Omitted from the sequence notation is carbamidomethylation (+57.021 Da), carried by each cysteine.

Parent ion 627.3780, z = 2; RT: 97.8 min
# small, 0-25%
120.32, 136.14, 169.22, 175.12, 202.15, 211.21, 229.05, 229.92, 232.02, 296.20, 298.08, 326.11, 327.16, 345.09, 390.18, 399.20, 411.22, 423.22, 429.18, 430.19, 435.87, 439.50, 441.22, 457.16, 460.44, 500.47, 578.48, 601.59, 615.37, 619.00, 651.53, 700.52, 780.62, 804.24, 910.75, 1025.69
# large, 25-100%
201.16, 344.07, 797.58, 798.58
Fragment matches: 175.12 y1 | 500.47 y4 | 601.59 y5 | 700.52 y6 | 797.58 y7 | 910.75 y8 | 1025.69 y9 | 229.05 b2 | 344.07 b3 | 457.16 b4 | 780.62 y7-NH3 | 211.21 b2-H2O | 326.11 b3-H2O | 201.16 a2 | 429.18 a4 | 798.58 y7 13C
Proposed peptides: {"DLDIPVTLLVR": "very high, 99%"}
Mods: none
Molecular formula: C57H100N14O17
Calculated monoisotopic mass: 1252.7391 Da
Precursor error: +1.9 ppm
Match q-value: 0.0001
Measured neutral mass: 1252.741 Da
Order not fixed by the main ion series: D1-L2, L8-V10

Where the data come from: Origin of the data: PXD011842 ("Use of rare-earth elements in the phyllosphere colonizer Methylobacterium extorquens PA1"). The sample comes from Methylorubrum extorquens PA1. Sample details: strain: PA1; material: bacterial cells. The peptides result from digestion with trypsin. The fragmentation method was HCD, and the measurements were made on Orbitrap Fusion. Fragment m/z values are accurate only to about 0.5.